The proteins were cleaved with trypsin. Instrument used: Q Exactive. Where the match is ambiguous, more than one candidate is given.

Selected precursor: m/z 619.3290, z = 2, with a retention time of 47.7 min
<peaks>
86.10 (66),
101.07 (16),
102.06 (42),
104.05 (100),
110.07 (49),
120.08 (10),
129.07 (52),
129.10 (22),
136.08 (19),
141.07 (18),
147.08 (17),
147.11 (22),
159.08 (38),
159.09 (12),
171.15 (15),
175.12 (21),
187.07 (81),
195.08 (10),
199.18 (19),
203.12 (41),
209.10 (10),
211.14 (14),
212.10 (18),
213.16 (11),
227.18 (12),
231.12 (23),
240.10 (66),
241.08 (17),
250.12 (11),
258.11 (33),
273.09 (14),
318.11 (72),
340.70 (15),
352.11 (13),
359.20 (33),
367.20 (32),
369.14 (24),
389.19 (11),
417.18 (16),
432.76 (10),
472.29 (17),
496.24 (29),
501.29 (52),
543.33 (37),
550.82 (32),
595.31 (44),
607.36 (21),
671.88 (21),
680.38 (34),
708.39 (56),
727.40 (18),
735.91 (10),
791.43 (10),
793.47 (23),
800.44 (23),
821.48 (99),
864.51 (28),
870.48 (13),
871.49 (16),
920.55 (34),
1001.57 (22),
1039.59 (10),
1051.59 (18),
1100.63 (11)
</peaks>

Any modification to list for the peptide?
The answer is no.

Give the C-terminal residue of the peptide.
Residue: lysine (K).

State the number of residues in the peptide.
It has 11 residues.

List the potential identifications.
GEMVLIVEGYK
Probability: 99%

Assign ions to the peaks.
[(147.11, "y1 +K"), (367.20, "y3 +GY"), (496.24, "y4 +E"), (595.31, "y5 +V"), (708.39, "y6 +I"), (821.48, "y7 +L"), (920.55, "y8 +V"), (1051.59, "y9 +M"), (187.07, "b2 +GE"), (318.11, "b3 +M"), (417.18, "b4 +V"), (129.10, "y1-18"), (159.08, "a2"), (389.19, "a4"), (199.18, "internal-LI-28"), (203.12, "internal-MV-28"), (213.16, "internal-VL"), (227.18, "internal-LI"), (231.12, "internal-MV"), (86.10, "imm L/I"), (102.06, "imm E"), (104.05, "imm M"), (136.08, "imm Y")]